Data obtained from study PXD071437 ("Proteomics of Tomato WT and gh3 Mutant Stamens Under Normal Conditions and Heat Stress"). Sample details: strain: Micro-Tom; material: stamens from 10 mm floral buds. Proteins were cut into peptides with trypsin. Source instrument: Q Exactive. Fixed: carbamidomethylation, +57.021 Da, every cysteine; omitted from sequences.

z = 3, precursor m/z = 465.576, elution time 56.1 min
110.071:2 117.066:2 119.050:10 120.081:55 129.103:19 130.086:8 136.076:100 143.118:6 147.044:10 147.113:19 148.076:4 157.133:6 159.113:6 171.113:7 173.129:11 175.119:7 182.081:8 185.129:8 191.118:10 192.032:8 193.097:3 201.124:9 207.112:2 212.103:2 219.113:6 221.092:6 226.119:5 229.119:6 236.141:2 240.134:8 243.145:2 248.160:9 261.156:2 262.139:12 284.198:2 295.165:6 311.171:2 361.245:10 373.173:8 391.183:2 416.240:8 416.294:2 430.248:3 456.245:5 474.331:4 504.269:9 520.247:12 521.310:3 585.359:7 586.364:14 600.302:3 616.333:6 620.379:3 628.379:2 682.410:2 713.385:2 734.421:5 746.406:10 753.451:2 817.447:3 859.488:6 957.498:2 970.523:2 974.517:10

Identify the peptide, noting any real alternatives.
YGSLDLNKLEDK (secure, 99%)

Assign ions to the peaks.
129.103 [y1-H2O], 130.086 [y1-NH3], 136.076 [Y immonium], 147.113 [y1], 193.097 [a2], 221.092 [b2], 262.139 [y2], 373.173 [y3-H2O], 391.183 [y3], 430.248 [y7^2], 456.245 [internal LDLN], 504.269 [y4], 616.333 [y11^2], 746.406 [y6], 859.488 [y7], 957.498 [y8-NH3], 974.517 [y8]

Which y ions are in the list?
y1, y2, y3, y4, y6, y7, y8 and y11.

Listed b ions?
b2.

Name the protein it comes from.
Alpha-1,4 glucan phosphorylase (PHO1a, A0A3Q7G8G0), residues 467 to 478.

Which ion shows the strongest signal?
m/z: 136.076 | Ion: Y immonium | Description: the immonium ion of tyrosine